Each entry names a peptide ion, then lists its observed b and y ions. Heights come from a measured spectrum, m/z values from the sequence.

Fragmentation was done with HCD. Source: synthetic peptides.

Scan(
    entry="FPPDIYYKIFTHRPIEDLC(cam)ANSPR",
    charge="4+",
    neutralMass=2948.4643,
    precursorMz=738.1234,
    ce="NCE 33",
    productMz=np.array([902.455, 906.944, 963.486, 245.128, 1027.534, 817.398, 833.410, 831.762, 544.284, 782.886, 1109.065, 473.247, 704.314, 175.119, 1190.597, 714.357, 870.104, 272.172, 932.425, 733.356, 685.358, 934.806, 359.204]),
    rel_int=np.array([1000, 634, 492, 322, 319, 262, 243, 228, 224, 222, 188, 179, 170, 144, 143, 128, 102, 102, 102, 101, 94, 85, 63]),
    label=["y22 3+", "y15 2+", "y16 2+", "b2", "y17 2+", "y7", "y14 2+", "y20 3+", "y5", "y13 2+", "y18 2+", "y4", "y6", "y1", "y19 2+", "y12 2+", "y21 3+", "y2", "y8", "b6", "y17 3+", "y23 3+", "y3"]
)

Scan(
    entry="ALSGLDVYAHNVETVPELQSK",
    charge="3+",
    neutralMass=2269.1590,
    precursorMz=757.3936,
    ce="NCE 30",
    productMz=np.array([701.383, 1043.526, 185.128, 914.957, 1000.010, 351.195, 1030.542, 901.499, 475.287, 807.910, 329.182, 857.444, 690.859, 234.145, 272.160, 1243.653, 362.203, 726.378, 800.451, 1129.610, 971.499, 1380.712, 604.330, 557.293, 147.113, 442.266, 685.341, 1369.675, 1451.749, 571.285, 620.820, 656.361, 1141.564, 1240.632, 400.729, 735.865]),
    rel_int=np.array([1000, 574, 425, 250, 170, 144, 135, 131, 125, 118, 116, 99, 98, 97, 96, 77, 77, 67, 67, 63, 59, 53, 47, 39, 34, 34, 30, 29, 27, 27, 23, 22, 15, 14, 12, 8]),
    label=["y6", "y19 2+", "b2", "y16 2+", "y18 2+", "y6 2+", "y9", "y8", "y4", "y14 2+", "b4", "y15 2+", "y12 2+", "y2", "b3", "y11", "y3", "y13 2+", "y7", "y10", "y17 2+", "y12", "y5", "b6", "y1", "b5", "b13 2+", "b13", "y13", "b11 2+", "b12 2+", "b7", "b11", "b12", "y7 2+", "b14 2+"]
)

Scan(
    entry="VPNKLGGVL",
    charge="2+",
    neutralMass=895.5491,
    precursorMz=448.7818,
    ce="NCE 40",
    productMz=np.array([132.102, 666.393, 700.435, 399.248, 586.392, 797.488, 197.128, 231.170, 333.700, 458.297, 439.266, 765.462, 220.137]),
    rel_int=np.array([1000, 591, 512, 385, 327, 162, 141, 138, 68, 54, 40, 34, 26]),
    label=["y1", "b7", "y7", "y8 2+", "y6", "y8", "b2", "y2", "b7 2+", "y5", "b4", "b8", "b4 2+"]
)

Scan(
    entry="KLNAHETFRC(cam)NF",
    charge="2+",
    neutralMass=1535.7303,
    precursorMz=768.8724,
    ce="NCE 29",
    productMz=np.array([648.283, 704.825, 973.420, 1110.479, 844.377, 686.333, 564.325, 555.743, 1181.516, 1295.559, 596.261, 693.368, 743.329, 427.266, 629.311, 356.229, 591.261, 549.296, 440.160, 1408.643, 1097.585, 242.186, 166.086, 794.416, 941.484, 280.129]),
    rel_int=np.array([1000, 878, 840, 822, 728, 509, 474, 386, 320, 286, 272, 257, 249, 245, 190, 166, 120, 116, 93, 87, 84, 81, 77, 66, 52, 42]),
    label=["y10 2+", "y11 2+", "y7", "y8", "y6", "b11 2+", "b5", "y8 2+", "y9", "y10", "y4", "b6", "y5", "b4", "b10 2+", "b3", "y9 2+", "b9 2+", "y3", "y11", "b9", "b2", "y1", "b7", "b8", "y2"]
)

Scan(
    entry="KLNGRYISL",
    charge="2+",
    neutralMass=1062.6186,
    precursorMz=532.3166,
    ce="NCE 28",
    productMz=np.array([822.447, 935.531, 423.253, 466.769, 132.102, 219.134, 708.404, 845.499, 242.186]),
    rel_int=np.array([1000, 854, 224, 218, 197, 188, 132, 121, 103]),
    label=["y7", "y8", "b7 2+", "b8 2+", "y1", "y2", "y6", "b7", "b2"]
)

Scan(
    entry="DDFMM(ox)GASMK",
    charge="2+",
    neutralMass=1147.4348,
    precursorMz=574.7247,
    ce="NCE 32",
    productMz=np.array([771.320, 640.279, 493.244, 378.130, 231.061, 147.113, 365.185, 278.153, 918.388, 459.698, 386.164, 436.222, 509.170]),
    rel_int=np.array([1000, 924, 862, 681, 631, 570, 386, 320, 293, 264, 140, 96, 46]),
    label=["y7", "y6", "y5", "b3", "b2", "y1", "y3", "y2", "y8", "y8 2+", "y7 2+", "y4", "b4"]
)

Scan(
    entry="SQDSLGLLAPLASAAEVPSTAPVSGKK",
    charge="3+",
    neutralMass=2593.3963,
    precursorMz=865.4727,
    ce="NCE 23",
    productMz=np.array([1032.589, 890.994, 947.536, 971.552, 855.475, 1190.160, 216.098, 1004.078, 331.125, 701.346, 1089.131, 531.241, 814.430, 418.157, 1132.647, 486.280, 885.468, 1070.620, 615.382, 588.262, 1199.663, 1270.700, 1428.769, 1709.943, 535.814, 787.467, 750.407, 874.499, 1341.737, 600.335, 686.420, 1166.642, 714.888, 1524.790, 1095.604, 419.261, 1499.806, 671.372, 332.229, 806.949, 147.113, 1623.859, 635.854, 1324.711, 1780.980]),
    rel_int=np.array([1000, 631, 613, 580, 505, 256, 237, 203, 187, 159, 154, 144, 133, 128, 122, 115, 109, 77, 66, 64, 57, 55, 41, 40, 26, 20, 20, 18, 18, 18, 16, 15, 15, 14, 14, 13, 12, 12, 7, 7, 6, 6, 6, 5, 5]),
    label=["y22 2+", "y19 2+", "y20 2+", "y10", "y18 2+", "y25 2+", "b2", "y21 2+", "b3", "b7", "y23 2+", "b5", "b8", "b4", "y24 2+", "y10 2+", "b9", "y11", "y6", "b6", "y12", "y13", "y15", "y18", "y11 2+", "y8", "y16 2+", "y9", "y14", "y12 2+", "y7", "b12", "y15 2+", "b16", "b11", "y4", "y16", "y14 2+", "y3", "y17 2+", "y1", "b17", "y13 2+", "b14", "y19"]
)

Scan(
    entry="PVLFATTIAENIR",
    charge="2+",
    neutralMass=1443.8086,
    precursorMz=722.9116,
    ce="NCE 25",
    productMz=np.array([197.128, 917.505, 988.542, 310.213, 1248.695, 1135.611, 816.457, 602.326, 528.318, 457.281, 715.410, 531.289, 175.119, 629.366]),
    rel_int=np.array([1000, 820, 795, 777, 698, 684, 543, 528, 476, 307, 242, 206, 189, 179]),
    label=["b2", "y8", "y9", "b3", "y11", "y10", "y7", "y5", "b5", "b4", "y6", "y4", "y1", "b6"]
)

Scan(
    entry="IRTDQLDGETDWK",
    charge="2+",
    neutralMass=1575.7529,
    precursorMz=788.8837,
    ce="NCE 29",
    productMz=np.array([1244.575, 333.192, 842.437, 147.113, 735.331, 486.267, 1028.501, 1430.655, 549.267, 727.410, 448.219, 1091.500, 1129.548, 622.791, 614.326, 850.358, 1307.575, 899.458, 715.831, 514.754, 732.342, 270.192, 371.240, 963.442]),
    rel_int=np.array([1000, 795, 371, 230, 213, 190, 151, 137, 104, 78, 76, 62, 56, 53, 47, 44, 39, 35, 28, 25, 24, 23, 17, 16]),
    label=["b11", "y2", "b7", "y1", "y6", "b4", "b9", "b12", "y4", "b6", "y3", "y9", "b10", "b11 2+", "b5", "y7", "y11", "b8", "b12 2+", "b9 2+", "y12 2+", "b2", "b3", "y8"]
)

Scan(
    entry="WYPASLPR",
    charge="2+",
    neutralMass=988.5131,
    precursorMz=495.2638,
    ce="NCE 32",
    productMz=np.array([640.378, 320.692, 543.325, 472.288, 803.441, 272.166, 272.172, 350.150, 385.256, 402.224, 175.119]),
    rel_int=np.array([1000, 323, 157, 147, 50, 34, 34, 28, 18, 11, 11]),
    label=["y6", "y6 2+", "y5", "y4", "y7", "y5 2+", "y2", "b2", "y3", "y7 2+", "y1"]
)

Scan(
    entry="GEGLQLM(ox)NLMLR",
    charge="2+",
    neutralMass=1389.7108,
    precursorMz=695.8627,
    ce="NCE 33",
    productMz=np.array([244.093, 906.490, 175.119, 793.406, 1034.549, 646.370, 419.243, 187.071, 288.203, 532.328, 357.177, 1204.654, 485.235, 517.778, 574.320, 1147.633, 397.207]),
    rel_int=np.array([1000, 866, 833, 677, 610, 525, 437, 406, 345, 178, 161, 99, 84, 56, 47, 38, 35]),
    label=["b3", "y7", "y1", "y6", "y8", "y5", "y3", "b2", "y2", "y4", "b4", "y10", "b5", "y8 2+", "y9 2+", "y9", "y6 2+"]
)

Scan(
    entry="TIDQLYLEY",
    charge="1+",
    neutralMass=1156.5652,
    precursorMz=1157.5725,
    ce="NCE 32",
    productMz=np.array([215.139, 458.225, 571.309, 330.166, 734.372, 311.124, 700.355, 182.081, 587.271, 424.208, 847.456]),
    rel_int=np.array([1000, 924, 671, 526, 165, 64, 37, 36, 33, 25, 25]),
    label=["b2", "b4", "b5", "b3", "b6", "y2", "y5", "y1", "y4", "y3", "b7"]
)

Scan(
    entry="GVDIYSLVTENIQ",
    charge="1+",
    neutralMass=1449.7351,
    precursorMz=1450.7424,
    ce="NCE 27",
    productMz=np.array([1304.673, 847.456, 748.388, 1191.589, 948.504, 1077.546, 703.362, 548.271, 635.304, 903.478, 385.208, 604.294, 816.446, 374.203, 147.076, 1066.542, 503.246, 260.160, 272.124]),
    rel_int=np.array([1000, 708, 662, 342, 291, 239, 210, 177, 172, 140, 137, 132, 85, 63, 47, 43, 41, 38, 35]),
    label=["b12", "b8", "b7", "b11", "b9", "b10", "y6", "b5", "b6", "y8", "b4", "y5", "y7", "y3", "y1", "y9", "y4", "y2", "b3"]
)